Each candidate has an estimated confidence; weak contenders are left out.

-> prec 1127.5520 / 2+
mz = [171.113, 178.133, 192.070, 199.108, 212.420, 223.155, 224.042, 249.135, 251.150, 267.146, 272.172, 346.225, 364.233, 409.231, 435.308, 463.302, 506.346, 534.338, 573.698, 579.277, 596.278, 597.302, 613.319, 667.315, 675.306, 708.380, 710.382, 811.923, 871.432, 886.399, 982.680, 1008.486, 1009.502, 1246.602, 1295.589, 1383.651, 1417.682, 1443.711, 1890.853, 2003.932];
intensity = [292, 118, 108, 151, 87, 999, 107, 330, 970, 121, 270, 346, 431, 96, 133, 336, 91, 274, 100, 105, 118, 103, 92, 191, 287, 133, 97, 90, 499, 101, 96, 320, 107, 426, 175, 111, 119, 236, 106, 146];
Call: HIIVAC(+71.04)EGNP(+15.99)YVPVHFDASV
Confidence in the match: 40%
Identified fragments:
223.155 a2
251.150 b2
871.432 y8
364.233 b3
1246.602 y11
346.225 b3-H2O
463.302 b4
1008.486 b9
171.113 internal-VA
675.306 y6
534.338 b5
667.315 internal-PVHFDA
2003.932 y18
435.308 a4
708.380 b6
1417.682 y13
596.278 internal-PVHFD
1383.651 b12
1890.853 y17
506.346 a5

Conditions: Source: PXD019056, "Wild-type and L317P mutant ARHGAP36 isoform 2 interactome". The sample was obtained from Mus musculus. Experimental condition: strain: NIH-3T3; material: fibroblast cells; treatment: retroviral transduction of ARHGAP36-LAP; time: 24 hours after transduction; medium: DMEM with 10% calf serum; extract: LAP tandem affinity purification (anti-GFP and S-protein beads), on-bead digest. Digestion: trypsin.